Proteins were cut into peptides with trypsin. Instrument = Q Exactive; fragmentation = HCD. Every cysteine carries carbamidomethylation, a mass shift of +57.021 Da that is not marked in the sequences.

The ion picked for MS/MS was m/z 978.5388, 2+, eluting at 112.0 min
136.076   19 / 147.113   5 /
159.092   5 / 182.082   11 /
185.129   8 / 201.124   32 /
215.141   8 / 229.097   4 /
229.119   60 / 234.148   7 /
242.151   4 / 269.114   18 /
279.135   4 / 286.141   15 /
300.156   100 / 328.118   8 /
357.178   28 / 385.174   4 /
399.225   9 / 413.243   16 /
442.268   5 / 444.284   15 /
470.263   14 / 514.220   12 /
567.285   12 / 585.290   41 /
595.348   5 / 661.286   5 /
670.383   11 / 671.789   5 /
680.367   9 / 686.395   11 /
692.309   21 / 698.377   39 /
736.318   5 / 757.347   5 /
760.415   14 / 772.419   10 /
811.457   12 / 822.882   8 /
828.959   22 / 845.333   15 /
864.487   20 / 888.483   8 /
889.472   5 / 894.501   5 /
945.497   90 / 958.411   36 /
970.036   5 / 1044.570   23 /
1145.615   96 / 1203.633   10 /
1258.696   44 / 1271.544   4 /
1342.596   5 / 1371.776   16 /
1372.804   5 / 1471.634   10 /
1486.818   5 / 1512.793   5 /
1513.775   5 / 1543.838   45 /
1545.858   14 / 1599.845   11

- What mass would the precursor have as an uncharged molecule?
  Neutral mass: 1955.063 Da; formula: (m/z − 1.00728) × 2.

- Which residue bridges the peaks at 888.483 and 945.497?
  Taking the difference yields 57.014, in agreement with glycine (G), residue mass 57.021.

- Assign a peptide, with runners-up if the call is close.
  DIALGDLITVGQCRPLSK
Estimated confidence: secure, 99%
Runners-up: none

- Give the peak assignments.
  y1 at 147.113; internal IA at 185.129; a2 at 201.124; internal IT at 215.141; b2 at 229.119; y2 at 234.148; internal ALG at 242.151; internal LGD at 286.141; b3 at 300.156; internal ALGD at 357.178; internal LGDL at 399.225; b4 at 413.243; a5 at 442.268; y4 at 444.284; b5 at 470.263; b6-H2O at 567.285; b6 at 585.290; a7 at 670.383; b7-H2O at 680.367; y12^2 at 686.395; b7 at 698.377; y6 at 760.415; y14^2 at 772.419; b8 at 811.457; y15^2 at 828.959; y16^2 at 864.487; y7 at 888.483; b9-H2O at 894.501; y8 at 945.497; parent-NH3^2 at 970.036; y9 at 1044.570; y10 at 1145.615; y11 at 1258.696; y12 at 1371.776; y13 at 1486.818; b14 at 1512.793; y14 at 1543.838

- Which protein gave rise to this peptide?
  Small ribosomal subunit protein uS17 (NEMVEDRAFT_v1g239074, A7RL80), residues 117 to 134.

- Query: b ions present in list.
  b2, b3, b4, b5, b6, b7, b8 and b14.

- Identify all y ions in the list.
  y1, y2, y4, y6, y7, y8, y9, y10, y11, y12, y13, y14, y15 and y16.

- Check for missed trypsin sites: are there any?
  There are none.